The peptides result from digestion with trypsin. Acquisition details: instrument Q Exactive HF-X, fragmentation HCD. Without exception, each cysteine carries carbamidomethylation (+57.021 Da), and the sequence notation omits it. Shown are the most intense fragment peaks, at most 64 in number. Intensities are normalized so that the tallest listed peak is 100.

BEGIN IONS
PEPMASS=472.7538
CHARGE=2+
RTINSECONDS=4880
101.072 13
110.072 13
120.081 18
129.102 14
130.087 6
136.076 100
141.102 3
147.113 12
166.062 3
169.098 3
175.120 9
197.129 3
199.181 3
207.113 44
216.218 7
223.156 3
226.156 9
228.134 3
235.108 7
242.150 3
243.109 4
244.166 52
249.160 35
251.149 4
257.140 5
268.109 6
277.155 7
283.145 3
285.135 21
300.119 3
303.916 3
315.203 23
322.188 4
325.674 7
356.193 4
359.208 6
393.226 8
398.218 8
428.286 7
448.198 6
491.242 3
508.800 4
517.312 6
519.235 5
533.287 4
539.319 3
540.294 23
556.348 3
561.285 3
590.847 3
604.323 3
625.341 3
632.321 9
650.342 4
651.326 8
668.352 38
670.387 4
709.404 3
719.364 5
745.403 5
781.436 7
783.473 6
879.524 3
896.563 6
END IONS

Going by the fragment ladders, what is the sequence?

Neutral precursor mass: 943.493 Da, from m/z 472.7538 at charge 2+.

y ions read from the C-terminal end; the starting point is water plus a proton (19.018):
y1 175.120: +156.102 = R
y2 322.188: +147.068 = F
y3 393.226: +71.038 = A
y4 540.294: +147.068 = F
y5 668.352: +128.058 = Q
y6 781.436: +113.084 = L/I
The whole peptide (MH+) lies 163.06 above the last y ion, matching Y

The matching sequence is YLQFAFR, which has a calculated mass of 943.492 Da. These steps cannot tell L from I.

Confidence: 99%
What each peak is: Q immonium 101.07, F immonium 120.08, Y immonium 136.08, y(1) 175.12, a(2) 249.16, b(2) 277.16, y(2) 322.19, y(3) 393.23, y(4) 540.29, y(5)-17 651.33, y(5) 668.35, y(6) 781.44
Likely also present: AYFHLLNQIAPK/3 at m/z 472.27, with y(1) 147.11, b(2) 235.11, y(2) 244.17, y(3) 315.20, y(4) 428.29, b(4) 519.24, y(5) 556.35, b(5) 632.32, y(6) 670.39, b(6) 745.40, y(7) 783.47, y(8) 896.56